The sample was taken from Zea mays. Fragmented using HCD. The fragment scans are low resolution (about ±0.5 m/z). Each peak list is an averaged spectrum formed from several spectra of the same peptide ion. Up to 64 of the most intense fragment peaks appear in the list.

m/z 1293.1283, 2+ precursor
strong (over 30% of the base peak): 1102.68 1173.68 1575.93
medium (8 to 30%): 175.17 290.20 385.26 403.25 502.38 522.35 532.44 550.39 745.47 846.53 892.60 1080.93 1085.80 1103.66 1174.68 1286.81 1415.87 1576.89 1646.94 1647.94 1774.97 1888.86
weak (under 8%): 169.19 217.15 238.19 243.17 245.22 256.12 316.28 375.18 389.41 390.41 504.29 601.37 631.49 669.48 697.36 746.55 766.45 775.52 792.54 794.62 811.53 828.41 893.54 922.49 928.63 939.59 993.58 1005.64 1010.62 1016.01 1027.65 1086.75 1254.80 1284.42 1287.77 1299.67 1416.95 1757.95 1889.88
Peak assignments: y1 (175.17), y2 (290.20), y3 (389.41), y4 (502.38), y5 (631.49), y6 (745.47), y7 (892.60), y8 (1005.64), y9 (1102.68), y10 (1173.68), y11 (1286.81), y12 (1415.87), y13 (1575.93), y14 (1646.94), y15 (1774.97), y16 (1888.86), b2 (245.22), b3 (316.28), b4 (403.25), b5 (550.39), b6 (697.36), b7 (811.53), b8 (939.59), b9 (1010.62), b11 (1299.67), y9-NH3 (1085.80), y15-NH3 (1757.95), b4-H2O (385.26), b5-H2O (532.44), b8-NH3 (922.49), b9-NH3 (993.58), a2 (217.15), a4 (375.18), a5 (522.35), a6 (669.48), precursor-H2O++ (1284.42), y6 13C (746.55), y7 13C (893.54), y9-NH3 13C (1086.75), y9 13C (1103.66), y10 13C (1174.68), y11 13C (1287.77), y12 13C (1416.95), y13 13C (1576.89), y14 13C (1647.94), y16 13C (1889.88)
Putative IDs: {"FPASFFNQAC[Carbamidomethyl]ELAPIFNELVDR": 0.99}
Chemical formula: C119H173N29O34S | Monoisotopic mass: 2584.2420 Da | Backbone bonds with an ion: 20 of 21 | Order taken from the database: F1-P2